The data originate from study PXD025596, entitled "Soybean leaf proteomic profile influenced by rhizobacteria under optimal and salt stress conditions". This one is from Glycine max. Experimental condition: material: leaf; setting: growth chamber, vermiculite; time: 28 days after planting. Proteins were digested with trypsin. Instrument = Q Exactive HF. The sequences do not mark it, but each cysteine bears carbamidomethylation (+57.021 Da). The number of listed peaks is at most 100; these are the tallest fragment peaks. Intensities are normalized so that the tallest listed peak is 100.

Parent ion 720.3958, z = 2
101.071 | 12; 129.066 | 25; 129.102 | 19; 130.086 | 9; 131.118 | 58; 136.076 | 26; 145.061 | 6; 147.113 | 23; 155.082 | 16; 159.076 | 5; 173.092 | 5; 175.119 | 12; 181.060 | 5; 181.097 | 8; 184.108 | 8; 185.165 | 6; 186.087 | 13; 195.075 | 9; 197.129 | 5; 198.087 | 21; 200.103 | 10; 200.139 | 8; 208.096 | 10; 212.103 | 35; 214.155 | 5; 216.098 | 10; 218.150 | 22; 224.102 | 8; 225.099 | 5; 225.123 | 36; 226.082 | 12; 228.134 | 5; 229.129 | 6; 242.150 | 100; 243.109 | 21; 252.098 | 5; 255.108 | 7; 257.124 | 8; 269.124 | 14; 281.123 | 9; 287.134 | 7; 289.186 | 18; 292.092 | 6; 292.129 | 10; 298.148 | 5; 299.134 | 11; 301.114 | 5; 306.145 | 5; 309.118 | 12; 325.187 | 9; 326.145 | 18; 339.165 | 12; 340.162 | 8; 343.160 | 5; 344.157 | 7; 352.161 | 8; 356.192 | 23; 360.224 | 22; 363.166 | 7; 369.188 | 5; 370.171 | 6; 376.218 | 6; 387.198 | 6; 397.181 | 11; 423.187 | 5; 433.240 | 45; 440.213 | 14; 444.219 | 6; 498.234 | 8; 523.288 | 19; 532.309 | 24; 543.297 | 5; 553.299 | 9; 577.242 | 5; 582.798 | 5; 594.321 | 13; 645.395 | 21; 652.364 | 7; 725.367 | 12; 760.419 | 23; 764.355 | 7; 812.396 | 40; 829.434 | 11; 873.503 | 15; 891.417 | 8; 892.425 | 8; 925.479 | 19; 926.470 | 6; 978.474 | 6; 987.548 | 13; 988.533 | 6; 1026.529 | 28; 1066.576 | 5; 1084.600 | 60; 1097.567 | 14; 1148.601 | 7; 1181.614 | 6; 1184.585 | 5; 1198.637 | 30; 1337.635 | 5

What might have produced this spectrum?
LQNPNLDLVGGTAK
Probability correct: 0.99
Could also be: none close

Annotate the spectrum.
101.071 [immonium Q] | 129.102 [y_1-H2O] | 130.086 [y_1-NH3] | 147.113 [y_1] | 198.087 [internal GGT-H2O] | 200.139 [y_2-H2O] | 214.155 [a_2] | 216.098 [internal GGT] | 218.150 [y_2] | 225.123 [b_2-NH3] | 242.150 [b_2] | 287.134 [internal GGTA] | 325.187 [internal PNL] | 326.145 [internal NPN] | 339.165 [b_3-NH3] | 340.162 [internal QNP] | 343.160 [internal NLD] | 356.192 [b_3] | 376.218 [y_4] | 433.240 [y_5] | 440.213 [internal PNLD] | 532.309 [y_6] | 553.299 [internal PNLDL] | 645.395 [y_7] | 652.364 [internal PNLDLV] | 760.419 [y_8] | 873.503 [y_9] | 987.548 [y_10] | 1084.600 [y_11] | 1181.614 [y_12-NH3] | 1198.637 [y_12]
Looks chimeric with: AGAGSATLSMAYAAAK, 2+, precursor 720.86. Ions: 129.066 [b_2] | 200.103 [b_3] | 257.124 [b_4] | 289.186 [y_3] | 344.157 [b_5] | 360.224 [y_4] | 523.288 [y_5] | 594.321 [y_6] | 725.367 [y_7] | 812.396 [y_8] | 925.479 [y_9] | 1026.529 [y_10] | 1097.567 [y_11]